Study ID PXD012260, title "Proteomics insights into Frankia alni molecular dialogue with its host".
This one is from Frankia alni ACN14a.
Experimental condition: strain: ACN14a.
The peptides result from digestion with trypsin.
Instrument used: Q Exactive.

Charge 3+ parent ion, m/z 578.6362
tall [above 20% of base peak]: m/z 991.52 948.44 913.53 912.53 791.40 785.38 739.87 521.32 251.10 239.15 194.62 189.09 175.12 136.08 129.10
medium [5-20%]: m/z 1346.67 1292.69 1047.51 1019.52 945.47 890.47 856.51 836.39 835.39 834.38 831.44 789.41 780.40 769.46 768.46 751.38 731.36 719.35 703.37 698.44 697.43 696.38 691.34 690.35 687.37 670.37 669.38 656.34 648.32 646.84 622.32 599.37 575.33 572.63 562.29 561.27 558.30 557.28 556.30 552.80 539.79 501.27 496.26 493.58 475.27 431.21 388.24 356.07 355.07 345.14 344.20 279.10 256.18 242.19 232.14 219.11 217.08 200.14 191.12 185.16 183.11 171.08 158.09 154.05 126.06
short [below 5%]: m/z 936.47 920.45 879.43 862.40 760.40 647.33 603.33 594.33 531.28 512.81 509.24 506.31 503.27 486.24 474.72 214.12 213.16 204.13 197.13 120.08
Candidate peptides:
#1 VRPSTDEYVLADGRR, probability 99%
Modified residues: none
Share of listed intensity explained: 39%
Bonds covered: 9 of 14
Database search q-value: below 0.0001
From protein: Adenosylhomocysteinase (ahcY, Q0RR77)
Residues: 338-352
Species: Frankia alni
Residues whose order the peaks leave open: V1-R2, S4-D6, L10-A11, G13-R14
Labelled peaks: 120.08 (b2-NH3²⁺); 136.08 (immonium Y); 158.09 (y1-NH3); 175.12 (y1); 194.62 (y3²⁺); 239.15 (b2-NH3); 256.18 (b2); 344.20 (y6²⁺); 388.24 (y3); 474.72 (b8²⁺); 475.27 (y8²⁺); 486.24 (y4-NH3); 493.58 (y13³⁺); 503.27 (y4); 539.79 (y9²⁺); 556.30 (y5-H2O); 557.28 (y5-NH3); 572.63 (p-H2O³⁺); 656.34 (b6); 669.38 (y6-H2O); 670.37 (y6-NH3); 691.34 (y12²⁺); 731.36 (y13-NH3²⁺); 739.87 (y13²⁺); 780.40 (b14²⁺); 785.38 (b7); 920.45 (a8); 948.44 (b8); 1019.52 (a9); 1047.51 (b9); 1346.67 (b12)
Apparently also in the isolation window: SEQVSTLTVTDNRTGK (3+), giving 204.13 (y2); 217.08 (b2); 345.14 (b3); 575.33 (y5); 690.35 (y6); 791.40 (y7); 890.47 (y8); 991.52 (y9)